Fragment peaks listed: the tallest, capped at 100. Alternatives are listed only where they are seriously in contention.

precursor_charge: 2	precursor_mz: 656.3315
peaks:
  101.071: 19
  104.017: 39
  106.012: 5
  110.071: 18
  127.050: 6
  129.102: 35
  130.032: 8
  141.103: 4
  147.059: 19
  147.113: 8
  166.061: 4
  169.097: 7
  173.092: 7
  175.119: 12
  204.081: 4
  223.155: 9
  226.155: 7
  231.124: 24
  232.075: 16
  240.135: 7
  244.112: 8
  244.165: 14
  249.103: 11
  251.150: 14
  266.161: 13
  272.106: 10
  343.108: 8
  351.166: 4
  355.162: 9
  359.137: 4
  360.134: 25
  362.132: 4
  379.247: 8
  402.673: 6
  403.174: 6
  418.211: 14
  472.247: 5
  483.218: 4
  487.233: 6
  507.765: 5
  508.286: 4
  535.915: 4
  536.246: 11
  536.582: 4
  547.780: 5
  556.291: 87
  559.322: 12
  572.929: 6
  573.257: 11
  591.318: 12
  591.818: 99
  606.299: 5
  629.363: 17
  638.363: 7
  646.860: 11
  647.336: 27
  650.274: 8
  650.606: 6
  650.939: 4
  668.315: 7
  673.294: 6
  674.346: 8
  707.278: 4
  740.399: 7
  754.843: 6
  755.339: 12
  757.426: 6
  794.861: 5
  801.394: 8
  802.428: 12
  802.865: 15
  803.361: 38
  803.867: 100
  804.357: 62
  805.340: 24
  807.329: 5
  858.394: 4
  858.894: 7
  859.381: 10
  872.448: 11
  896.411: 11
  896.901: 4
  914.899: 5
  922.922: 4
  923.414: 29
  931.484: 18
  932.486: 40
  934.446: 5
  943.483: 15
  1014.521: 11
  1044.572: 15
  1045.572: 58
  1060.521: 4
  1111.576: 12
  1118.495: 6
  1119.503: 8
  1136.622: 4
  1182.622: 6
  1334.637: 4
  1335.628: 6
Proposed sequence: EAPAADQPKQEK (99%)
Molecular formula: C55H90N16O21 | Matched intensity: 20% | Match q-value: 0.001 | Precursor neutral mass: 1310.648 Da | Peptide ends: one end was not made by the enzyme | Order not shown by the fragments: P8-E11
Fragment assignments: {"y1": 147.11, "y5": 629.36, "y6": 757.43, "y7": 872.45, "y8": 943.48, "y8++": 472.25, "y9": 1014.52, "y9++": 507.77, "y10": 1111.58, "y10++": 556.29, "y11": 1182.62, "y1-H2O": 129.10, "y6-NH3": 740.40, "y10-NH3++": 547.78, "b4-H2O": 351.17, "a2": 173.09, "internal-APA": 240.14, "internal-PAAD": 355.16, "internal-PAADQ": 483.22, "imm Q": 101.07}

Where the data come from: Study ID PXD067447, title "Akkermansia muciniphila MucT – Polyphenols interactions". Organism(s): Akkermansia muciniphila ATCC BAA-835. Sample details: strain: MucT (ATCC BAA-835); material: cells; medium: basal medium; treatment: vehicle control; time: 21 h. Digestion: trypsin. The instrument was Orbitrap Exploris 480, and the fragmentation method was HCD.